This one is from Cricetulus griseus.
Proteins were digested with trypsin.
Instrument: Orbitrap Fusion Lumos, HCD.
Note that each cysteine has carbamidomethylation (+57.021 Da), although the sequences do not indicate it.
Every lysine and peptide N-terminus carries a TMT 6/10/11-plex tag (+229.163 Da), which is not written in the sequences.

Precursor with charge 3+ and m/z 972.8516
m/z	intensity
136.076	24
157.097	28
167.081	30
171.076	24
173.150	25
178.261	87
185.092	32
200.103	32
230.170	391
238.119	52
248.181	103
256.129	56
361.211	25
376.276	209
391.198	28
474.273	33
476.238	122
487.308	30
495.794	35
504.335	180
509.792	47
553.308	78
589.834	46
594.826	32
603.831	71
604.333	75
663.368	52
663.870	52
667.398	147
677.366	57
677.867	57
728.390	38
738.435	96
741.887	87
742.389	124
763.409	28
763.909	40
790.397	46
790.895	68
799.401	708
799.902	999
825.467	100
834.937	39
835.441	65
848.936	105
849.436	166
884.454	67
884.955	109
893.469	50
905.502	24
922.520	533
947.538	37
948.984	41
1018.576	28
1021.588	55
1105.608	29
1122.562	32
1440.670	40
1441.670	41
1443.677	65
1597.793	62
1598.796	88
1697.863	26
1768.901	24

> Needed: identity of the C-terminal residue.
K, that is, lysine.

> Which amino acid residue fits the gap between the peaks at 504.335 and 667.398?
The step is 163.063; tyrosine (Y) has residue mass 163.063 and matches it.

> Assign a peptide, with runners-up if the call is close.
MDKNASTFEDVAQVPSAYQK, 99%

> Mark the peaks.
- 799.902: b_10++ isotope
- 799.401: b_10++
- 922.520: y_6+
- 230.170: tag ion
- 376.276: y_1+
- 504.335: y_2+
- 849.436: b_11++ isotope
- 667.398: y_3+
- 742.389: b_9++ isotope
- 476.238: b_2+
- 884.955: b_12++ isotope
- 848.936: b_11++
- 825.467: y_5+
- 738.435: y_4+
- 1598.796: b_10+ isotope
- 741.887: b_9++
- 553.308: b_6++
- 604.333: b_7++ isotope
- 603.831: b_7++
- 790.895: b_10-H2O++ isotope
- 884.454: b_12++
- 1597.793: b_10+
- 677.867: b_8++ isotope
- 677.366: b_8++
- 256.129: internal PSA
- 1021.588: y_7+
- 238.119: internal PSA-H2O
- 509.792: b_5++
- 790.397: b_10-H2O++
- 947.538: b_4+
- 474.273: b_4++
- 185.092: internal PS
- 594.826: b_7-H2O++
- 200.103: internal AQ
- 487.308: y_2-NH3+
- 167.081: internal PS-H2O
- 1105.608: b_6+
- 157.097: internal PS-CO
- 1018.576: b_5+
- 361.211: b_1+
- 905.502: y_6-NH3+
- 136.076: Imm-Y

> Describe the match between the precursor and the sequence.
Expected m/z 972.8509; deviation +0.8 ppm.